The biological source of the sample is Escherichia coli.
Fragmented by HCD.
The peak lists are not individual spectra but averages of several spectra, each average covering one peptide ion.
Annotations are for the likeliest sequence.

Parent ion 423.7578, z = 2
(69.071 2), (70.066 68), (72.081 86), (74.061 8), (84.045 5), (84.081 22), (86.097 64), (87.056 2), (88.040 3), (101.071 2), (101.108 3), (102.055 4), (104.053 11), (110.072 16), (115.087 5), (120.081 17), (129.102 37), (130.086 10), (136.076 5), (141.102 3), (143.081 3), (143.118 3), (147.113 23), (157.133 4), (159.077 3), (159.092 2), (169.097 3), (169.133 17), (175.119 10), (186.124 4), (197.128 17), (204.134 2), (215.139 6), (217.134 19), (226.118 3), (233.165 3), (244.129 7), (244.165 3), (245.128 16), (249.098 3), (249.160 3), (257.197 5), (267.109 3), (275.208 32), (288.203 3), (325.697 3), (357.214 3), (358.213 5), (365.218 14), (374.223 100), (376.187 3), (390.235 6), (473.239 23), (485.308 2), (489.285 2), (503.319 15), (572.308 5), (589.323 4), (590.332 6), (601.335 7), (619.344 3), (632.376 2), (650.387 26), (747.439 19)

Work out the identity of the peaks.
mz,ion
374.223,y6(2+)
72.081,immonium V
70.066,immonium P
86.097,immonium L/I
129.102,y1-H2O
275.208,y2
650.387,y5
147.113,y1
473.239,internal PFLD
84.081,immonium K-NH3
217.134,internal PF-CO
747.439,y6
120.081,immonium F
169.133,a2
197.128,b2
245.128,internal PF
503.319,y4
365.218,y6-H2O(2+)
130.086,y1-NH3
601.335,internal PFLDK
244.129,internal DK
390.235,y3
358.213,internal PFL
572.308,b5
257.197,y2-H2O
376.187,internal FLD
101.108,immonium K
88.040,immonium D
325.697,y5(2+)
357.214,internal LDK
632.376,y5-H2O
485.308,y4-H2O

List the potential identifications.
  VPFLDKK 0.99

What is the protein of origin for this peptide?
Asparagine synthetase B [glutamine-hydrolyzing] (asnB, P22106), residues 402 to 408.

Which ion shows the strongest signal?
mz=374.223; ion=y6(2+); description=the last 6 residues (PFLDKK), charge 2+

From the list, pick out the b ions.
b2 and b5.

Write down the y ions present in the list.
y1, y2, y3, y4, y5 and y6.